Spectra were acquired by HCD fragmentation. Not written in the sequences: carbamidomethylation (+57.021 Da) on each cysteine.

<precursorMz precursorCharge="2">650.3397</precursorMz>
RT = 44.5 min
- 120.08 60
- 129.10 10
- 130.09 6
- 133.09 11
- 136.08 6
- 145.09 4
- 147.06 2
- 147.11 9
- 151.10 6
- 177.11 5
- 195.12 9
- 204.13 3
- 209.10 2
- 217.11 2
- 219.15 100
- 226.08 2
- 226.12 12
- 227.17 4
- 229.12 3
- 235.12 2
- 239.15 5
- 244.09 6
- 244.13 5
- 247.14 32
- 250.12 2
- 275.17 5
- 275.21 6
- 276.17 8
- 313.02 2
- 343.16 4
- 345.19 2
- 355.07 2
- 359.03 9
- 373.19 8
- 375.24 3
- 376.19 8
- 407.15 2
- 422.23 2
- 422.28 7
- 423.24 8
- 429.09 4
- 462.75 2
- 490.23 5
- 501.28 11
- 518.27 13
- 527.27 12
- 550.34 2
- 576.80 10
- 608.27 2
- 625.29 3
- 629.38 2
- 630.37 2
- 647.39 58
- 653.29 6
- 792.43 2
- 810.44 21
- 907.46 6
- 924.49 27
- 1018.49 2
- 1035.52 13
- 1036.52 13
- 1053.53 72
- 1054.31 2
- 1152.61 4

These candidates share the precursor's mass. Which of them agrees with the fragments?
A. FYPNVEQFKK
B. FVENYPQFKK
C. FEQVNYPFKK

Chosen: B (FVENYPQFKK). How many b and y ions does each candidate match? 6 for A, 15 for B and 5 for C.

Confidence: 0.99
Ions assigned:
147.11	y1
275.21	y2
550.34	y4
647.39	y5
810.44	y6
924.49	y7
462.75	y7++
1053.53	y8
527.27	y8++
1152.61	y9
576.80	y9++
247.14	b2
376.19	b3
490.23	b4
653.29	b5
129.10	y1-H2O
130.09	y1-NH3
630.37	y5-NH3
907.46	y7-NH3
1035.52	y8-H2O
1036.52	y8-NH3
518.27	y8-H2O++
219.15	a2
625.29	a5
226.08	internal-EN-H2O
226.12	internal-PQ
229.12	internal-VE
244.09	internal-EN
276.17	internal-FK
343.16	internal-VEN
373.19	internal-PQF
407.15	internal-ENY
501.28	internal-PQFK
120.08	imm(F)
136.08	imm(Y)